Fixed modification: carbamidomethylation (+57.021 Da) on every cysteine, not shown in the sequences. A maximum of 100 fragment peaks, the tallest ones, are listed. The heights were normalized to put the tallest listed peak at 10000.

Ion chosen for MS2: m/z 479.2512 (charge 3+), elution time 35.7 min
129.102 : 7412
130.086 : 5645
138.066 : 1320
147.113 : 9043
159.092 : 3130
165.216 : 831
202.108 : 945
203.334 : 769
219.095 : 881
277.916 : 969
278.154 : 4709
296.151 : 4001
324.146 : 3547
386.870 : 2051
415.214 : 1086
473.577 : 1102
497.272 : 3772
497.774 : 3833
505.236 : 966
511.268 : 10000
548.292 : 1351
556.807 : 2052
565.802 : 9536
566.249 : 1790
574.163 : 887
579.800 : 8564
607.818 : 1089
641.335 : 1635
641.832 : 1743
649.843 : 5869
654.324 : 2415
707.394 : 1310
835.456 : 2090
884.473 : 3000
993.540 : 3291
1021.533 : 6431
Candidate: HWQNVRSLHMK
Probability correct: 0.99
PTMs: none
Formula: C63H98N22O15S
Matched intensity: 69%
Bonds covered: 6 of 10
From protein: Large ribosomal subunit protein uL1 (LOC113492909, A0A7E5VDT0)
Organism: Trichoplusia ni
Observed mass: 1434.732 Da
Matched peaks: {"129.10": "y1-H2O", "130.09": "y1-NH3", "147.11": "y1", "159.09": "imm. W", "278.15": "y2", "296.15": "a2", "324.15": "b2", "415.21": "y3", "473.58": "precursor-NH3+++", "511.27": "b8++", "548.29": "y9-NH3++", "556.81": "y9++", "566.25": "b4", "579.80": "b9++", "641.34": "y10-NH3++", "641.83": "y10-NH3++ M+1", "649.84": "y10++", "993.54": "a8", "1021.53": "b8"}

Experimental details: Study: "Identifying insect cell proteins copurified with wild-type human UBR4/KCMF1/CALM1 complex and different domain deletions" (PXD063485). The sample comes from Trichoplusia ni. Conditions of this sample: strain: High Five cells; material: purified recombinant human UBR4/KCMF1/CALM1 complex with copurified insect proteins; extract: HisTrap affinity and size-exclusion purification. Enzymatic digestion was performed using trypsin. Fragmentation by HCD; spectra measured on Orbitrap Exploris 480.